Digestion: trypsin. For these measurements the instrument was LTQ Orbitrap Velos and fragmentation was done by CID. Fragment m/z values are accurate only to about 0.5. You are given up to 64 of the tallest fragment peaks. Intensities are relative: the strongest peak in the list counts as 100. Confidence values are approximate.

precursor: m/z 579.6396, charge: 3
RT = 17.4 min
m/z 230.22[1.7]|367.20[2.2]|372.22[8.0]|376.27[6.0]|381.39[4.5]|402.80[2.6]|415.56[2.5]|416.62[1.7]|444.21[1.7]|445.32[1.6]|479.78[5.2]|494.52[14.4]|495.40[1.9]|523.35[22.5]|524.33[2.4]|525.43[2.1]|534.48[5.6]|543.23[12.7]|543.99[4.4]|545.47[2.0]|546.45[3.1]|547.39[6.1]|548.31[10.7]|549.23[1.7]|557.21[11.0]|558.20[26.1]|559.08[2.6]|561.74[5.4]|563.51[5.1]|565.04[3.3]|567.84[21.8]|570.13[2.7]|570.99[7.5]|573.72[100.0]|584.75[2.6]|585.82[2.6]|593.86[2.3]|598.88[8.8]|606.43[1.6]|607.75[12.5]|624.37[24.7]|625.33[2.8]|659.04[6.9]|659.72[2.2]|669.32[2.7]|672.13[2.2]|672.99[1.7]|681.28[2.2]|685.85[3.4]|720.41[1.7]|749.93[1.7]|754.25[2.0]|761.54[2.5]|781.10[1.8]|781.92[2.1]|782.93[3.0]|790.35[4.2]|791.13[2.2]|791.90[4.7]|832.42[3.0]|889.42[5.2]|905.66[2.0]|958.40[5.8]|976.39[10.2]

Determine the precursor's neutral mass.
M = (m/z − 1.00728) × 3 = 1735.897 Da.

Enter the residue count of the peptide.
It has 11 residues.

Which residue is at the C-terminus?
Lysine (K).

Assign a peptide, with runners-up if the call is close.
(+229.16)-HMNGYGSHTFK(+229.16) [confident, 99%]

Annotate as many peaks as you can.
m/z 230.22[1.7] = ?|367.20[2.2] = b1|372.22[8.0] = b8 3+ or y4-H2O 2+|376.27[6.0] = y1|381.39[4.5] = ?|402.80[2.6] = ?|415.56[2.5] = ?|416.62[1.7] = ?|444.21[1.7] = ?|445.32[1.6] = ?|479.78[5.2] = ?|494.52[14.4] = ?|495.40[1.9] = ?|523.35[22.5] = y2|524.33[2.4] = y2 iso1|525.43[2.1] = ?|534.48[5.6] = ?|543.23[12.7] = ?|543.99[4.4] = ?|545.47[2.0] = ?|546.45[3.1] = ?|547.39[6.1] = ?|548.31[10.7] = b8-H2O 2+|549.23[1.7] = ?|557.21[11.0] = b8 2+|558.20[26.1] = ?|559.08[2.6] = ?|561.74[5.4] = ?|563.51[5.1] = ?|565.04[3.3] = ?|567.84[21.8] = ?|570.13[2.7] = ?|570.99[7.5] = ?|573.72[100.0] = p-H2O 3+|584.75[2.6] = ?|585.82[2.6] = ?|593.86[2.3] = ?|598.88[8.8] = b9-H2O 2+|606.43[1.6] = ?|607.75[12.5] = b9 2+|624.37[24.7] = y3|625.33[2.8] = y3 iso1|659.04[6.9] = ?|659.72[2.2] = ?|669.32[2.7] = b4|672.13[2.2] = ?|672.99[1.7] = ?|681.28[2.2] = b10 2+|685.85[3.4] = y10 2+|720.41[1.7] = ?|749.93[1.7] = ?|754.25[2.0] = ?|761.54[2.5] = y4|781.10[1.8] = ?|781.92[2.1] = ?|782.93[3.0] = ?|790.35[4.2] = ?|791.13[2.2] = ?|791.90[4.7] = ?|832.42[3.0] = b5|889.42[5.2] = b6|905.66[2.0] = ?|958.40[5.8] = b7-H2O|976.39[10.2] = b7

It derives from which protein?
Catalase (Cat, P24270), residues 211 to 221; number of other genes with the same peptide: 1.